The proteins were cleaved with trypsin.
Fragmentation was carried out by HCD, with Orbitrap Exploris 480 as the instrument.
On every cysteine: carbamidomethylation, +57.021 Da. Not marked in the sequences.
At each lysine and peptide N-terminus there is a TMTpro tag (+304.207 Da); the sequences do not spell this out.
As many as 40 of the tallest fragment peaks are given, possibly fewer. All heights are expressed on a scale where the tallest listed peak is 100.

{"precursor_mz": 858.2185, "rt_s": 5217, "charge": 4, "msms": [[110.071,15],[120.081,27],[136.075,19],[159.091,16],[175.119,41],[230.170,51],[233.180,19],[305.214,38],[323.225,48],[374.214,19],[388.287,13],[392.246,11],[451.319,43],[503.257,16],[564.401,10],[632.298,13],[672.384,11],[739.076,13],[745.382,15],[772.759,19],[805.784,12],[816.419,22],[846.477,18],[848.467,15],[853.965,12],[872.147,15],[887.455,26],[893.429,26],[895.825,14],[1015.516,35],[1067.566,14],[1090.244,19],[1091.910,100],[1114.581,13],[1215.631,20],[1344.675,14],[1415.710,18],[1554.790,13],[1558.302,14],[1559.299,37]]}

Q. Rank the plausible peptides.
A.
  SWAEDEKQKAETVQAALEEAQR, probability 0.99

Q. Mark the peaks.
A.
159.091 → imm(W)
175.119 → y1
305.214 → intact tag
374.214 → y3
392.246 → b1
503.257 → y4
632.298 → y5
672.384 → b9+++
739.076 → b11+++
745.382 → y6
772.759 → b12+++
805.784 → b13+++
816.419 → y7
846.477 → y17+++
848.467 → b14+++
853.965 → precursor-NH3++++
872.147 → b15+++
887.455 → y8
893.429 → b5
895.825 → b16+++
1015.516 → y9
1114.581 → y10
1215.631 → y11
1344.675 → y12
1415.710 → y13

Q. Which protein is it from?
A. Laminin subunit beta-2 (LAMB2, P55268), residues 1595 to 1616.

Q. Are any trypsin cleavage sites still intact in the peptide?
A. n = 2; after K7 and K9.